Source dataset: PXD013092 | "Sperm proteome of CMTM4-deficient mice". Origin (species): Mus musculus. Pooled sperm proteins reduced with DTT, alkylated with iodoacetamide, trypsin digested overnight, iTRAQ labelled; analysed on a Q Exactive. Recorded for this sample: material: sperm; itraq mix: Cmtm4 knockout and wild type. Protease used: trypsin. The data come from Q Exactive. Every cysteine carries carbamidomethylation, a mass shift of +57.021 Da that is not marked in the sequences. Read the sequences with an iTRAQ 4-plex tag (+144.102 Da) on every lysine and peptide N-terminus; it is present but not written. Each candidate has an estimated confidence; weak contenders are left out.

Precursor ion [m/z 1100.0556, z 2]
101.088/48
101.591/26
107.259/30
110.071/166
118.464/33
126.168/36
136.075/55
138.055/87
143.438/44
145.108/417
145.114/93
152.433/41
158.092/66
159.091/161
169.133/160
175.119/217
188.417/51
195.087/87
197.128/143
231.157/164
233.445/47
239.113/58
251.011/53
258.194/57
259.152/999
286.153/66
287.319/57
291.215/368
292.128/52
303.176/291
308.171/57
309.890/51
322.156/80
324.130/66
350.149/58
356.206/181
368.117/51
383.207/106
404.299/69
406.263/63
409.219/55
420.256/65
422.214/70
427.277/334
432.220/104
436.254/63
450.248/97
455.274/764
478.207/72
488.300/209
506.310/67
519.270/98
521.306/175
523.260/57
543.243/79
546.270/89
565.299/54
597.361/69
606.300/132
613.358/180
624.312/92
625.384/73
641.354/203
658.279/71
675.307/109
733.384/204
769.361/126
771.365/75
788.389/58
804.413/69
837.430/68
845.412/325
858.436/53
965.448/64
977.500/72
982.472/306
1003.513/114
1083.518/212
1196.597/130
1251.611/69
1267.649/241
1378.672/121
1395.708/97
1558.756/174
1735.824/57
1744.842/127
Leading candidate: NPVWYQALTHGLNEEQR
Reliability: 99%
Formula: C95[13C]3H147N28[15N]O29
Calculated mass: 2198.0990 Da
Matched intensity: 70%
Bond coverage: 15 of 16
Observed mass: 2198.097 Da
Order taken from the database: N13-E14
Matched peaks: 110.07: imm. H, 136.08: imm. Y, 145.11: tag ion, 158.09: y1-NH3, 159.09: imm. W, 169.13: internal PV-CO, 175.12: y1, 195.09: internal HG, 197.13: internal PV, 231.16: a1, 239.11: internal TH, 259.15: b1, 286.15: y2-NH3, 292.13: internal YQ, 303.18: y2, 308.17: internal HGL, 322.16: internal WY-CO, 350.15: internal WY, 356.21: b2, 383.21: internal PVW, 409.22: internal LTHG, 422.21: internal HGLN, 427.28: a3, 432.22: y3, 455.27: b3, 478.21: internal WYQ, 546.27: internal PVWY, 613.36: a4, 641.35: b4, 658.28: y5-NH3, 675.31: y5, 771.37: y6-NH3, 788.39: y6, 804.41: b5, 845.41: y7, 965.45: y8-NH3, 982.47: y8, 1003.51: b7, 1083.52: y9, 1196.60: y10, 1267.65: y11, 1378.67: y12-NH3, 1395.71: y12, 1558.76: y13, 1744.84: y14